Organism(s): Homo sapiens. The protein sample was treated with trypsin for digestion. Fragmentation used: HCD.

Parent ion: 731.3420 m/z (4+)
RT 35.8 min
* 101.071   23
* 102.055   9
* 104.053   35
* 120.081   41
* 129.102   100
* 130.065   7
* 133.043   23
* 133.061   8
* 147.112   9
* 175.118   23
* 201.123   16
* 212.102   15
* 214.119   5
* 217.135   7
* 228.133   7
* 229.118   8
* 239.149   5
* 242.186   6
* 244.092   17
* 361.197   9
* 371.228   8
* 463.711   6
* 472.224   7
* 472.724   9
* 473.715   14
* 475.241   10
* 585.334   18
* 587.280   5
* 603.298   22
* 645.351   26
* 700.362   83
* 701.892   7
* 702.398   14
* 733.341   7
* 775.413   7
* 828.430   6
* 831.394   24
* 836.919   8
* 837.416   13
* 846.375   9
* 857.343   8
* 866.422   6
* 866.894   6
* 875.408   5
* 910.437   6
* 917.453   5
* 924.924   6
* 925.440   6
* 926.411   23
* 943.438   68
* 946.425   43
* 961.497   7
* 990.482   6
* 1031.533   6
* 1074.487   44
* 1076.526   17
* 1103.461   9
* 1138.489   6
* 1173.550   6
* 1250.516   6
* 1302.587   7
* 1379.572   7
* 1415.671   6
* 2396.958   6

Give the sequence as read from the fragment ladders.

The precursor sits at m/z 731.3420 with charge 4+, so the neutral mass is 2921.339 Da.

y series (read from the C-terminus; start 19.018, water plus a proton):
y1 175.118: +156.100 = R
y2 361.197: +186.079 = W
y3 475.241: +114.044 = N
y4 603.298: +128.057 = Q
y6 846.375: +243.077 = a gap that fits D + Q, or E + N (order open)
y7 943.438: +97.063 = P
y8 1103.461: +160.023 = C(+57.02)
y9 1250.516: +147.055 = F
y10 1379.572: +129.056 = E
Last y ion to whole peptide (MH+): 1542.77 = a gap that this step does not resolve

b-ion ladder, read starting at the N-terminus, from a single proton (1.007):
b ion 585.334: +584.327 = a gap that this step does not resolve
b ion 700.362: +115.028 = D
b ion 831.394: +131.032 = M
b ion 946.425: +115.031 = D
b ion 1074.487: +128.062 = Q
b ion 1173.550: +99.063 = V
b ion 1302.587: +129.037 = E
b ion 1415.671: +113.084 = L/I

The complement of y 1379.572 lies 128.11 from b 1415.671: K

The steps fix {584.327}DMDQVELKEFC[+57.0215]P{243.077}QNWR, where a mass stands for residues that they leave open. Mass does not tell L from I, so L stands for either.

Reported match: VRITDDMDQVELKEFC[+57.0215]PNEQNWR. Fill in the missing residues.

VRITD accounts for the 584.327 gap (calc. 584.328).
NE accounts for the 243.077 gap (calc. 243.086).
Its calculated mass is 2921.344 Da, and the precursor gives 2921.339.

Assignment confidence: 99%
Ions assigned: 101.07 immonium Q, 102.06 immonium E, 104.05 immonium M, 120.08 b2-NH3(2+), 133.04 immonium C(cam), 175.12 y1, 201.12 int VE-CO, 212.10 int PN, 228.13 int QV, 229.12 int VE, 239.15 b2-NH3, 242.19 int LK, 244.09 int DQ, 361.20 y2, 371.23 int ELK, 463.71 y7-NH3(2+), 472.22 y7(2+), 473.72 b8(2+), 475.24 y3, 585.33 b5, 587.28 b10(2+), 603.30 y4, 700.36 b6, 831.39 b7, 836.92 b14(2+), 837.42 b14(2+) iso1, 846.38 y6, 866.89 y13-NH3(2+), 875.41 y13(2+), 910.44 b15(2+), 924.92 y14(2+), 925.44 y7-H2O, 926.41 y7-NH3, 943.44 y7, 946.43 b8, 990.48 b16(2+), 1074.49 b9, 1103.46 y8, 1173.55 b10, 1250.52 y9, 1302.59 b11, 1379.57 y10, 1415.67 b12